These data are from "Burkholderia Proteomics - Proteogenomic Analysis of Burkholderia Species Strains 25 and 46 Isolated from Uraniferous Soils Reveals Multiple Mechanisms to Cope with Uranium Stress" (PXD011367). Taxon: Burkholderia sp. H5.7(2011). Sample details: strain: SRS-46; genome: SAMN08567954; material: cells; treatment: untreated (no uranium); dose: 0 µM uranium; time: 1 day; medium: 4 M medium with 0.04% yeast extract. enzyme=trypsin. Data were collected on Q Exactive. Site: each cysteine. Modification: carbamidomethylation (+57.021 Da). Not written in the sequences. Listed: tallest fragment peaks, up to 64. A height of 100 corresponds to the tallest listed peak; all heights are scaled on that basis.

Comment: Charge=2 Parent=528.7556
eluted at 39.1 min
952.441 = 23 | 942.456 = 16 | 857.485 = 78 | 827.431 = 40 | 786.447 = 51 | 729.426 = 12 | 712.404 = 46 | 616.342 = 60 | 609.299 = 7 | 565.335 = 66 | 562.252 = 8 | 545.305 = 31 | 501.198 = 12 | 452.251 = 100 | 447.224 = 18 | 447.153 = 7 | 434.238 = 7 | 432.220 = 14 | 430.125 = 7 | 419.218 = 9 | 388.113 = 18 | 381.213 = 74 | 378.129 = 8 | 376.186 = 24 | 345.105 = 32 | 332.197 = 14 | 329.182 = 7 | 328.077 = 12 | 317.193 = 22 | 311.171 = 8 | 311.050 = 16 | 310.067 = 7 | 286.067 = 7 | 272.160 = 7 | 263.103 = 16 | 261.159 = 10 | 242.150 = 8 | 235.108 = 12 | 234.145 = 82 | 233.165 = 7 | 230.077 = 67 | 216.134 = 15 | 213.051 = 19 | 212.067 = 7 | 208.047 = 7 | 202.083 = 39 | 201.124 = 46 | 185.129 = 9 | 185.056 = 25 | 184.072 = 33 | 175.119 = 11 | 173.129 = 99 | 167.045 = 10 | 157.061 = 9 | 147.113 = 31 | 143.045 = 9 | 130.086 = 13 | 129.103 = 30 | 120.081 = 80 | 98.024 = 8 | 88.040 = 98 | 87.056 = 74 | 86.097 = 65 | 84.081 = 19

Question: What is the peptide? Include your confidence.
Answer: {"NDDFLAFSK": "99%"}

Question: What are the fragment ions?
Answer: y1+ 147.11, y2+ 234.15, y3+ 381.21, y4+ 452.25, y5+ 565.34, y6+ 712.40, y7+ 827.43, y8+ 942.46, b2+ 230.08, b3+ 345.11, y1-H2O+ 129.10, y1-NH3+ 130.09, y2-H2O+ 216.13, y4-H2O+ 434.24, b2-H2O+ 212.07, b2-NH3+ 213.05, b3-NH3+ 328.08, a1+ 87.06, a2+ 202.08, internal-LA 185.13, internal-FL-CO 233.17, internal-FS 235.11, internal-FL 261.16, internal-DF 263.10, internal-FLA 332.20, internal-DFL 376.19, internal-DDF 378.13, internal-DFLA 447.22, K-NH3 immonium 84.08, L/I immonium 86.10, D immonium 88.04, F immonium 120.08

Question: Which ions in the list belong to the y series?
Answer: y1, y2, y3, y4, y5, y6, y7 and y8.

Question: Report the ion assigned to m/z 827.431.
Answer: The signal at m/z 827.431 is annotated y7+: the last 7 residues (DFLAFSK), charge 1+.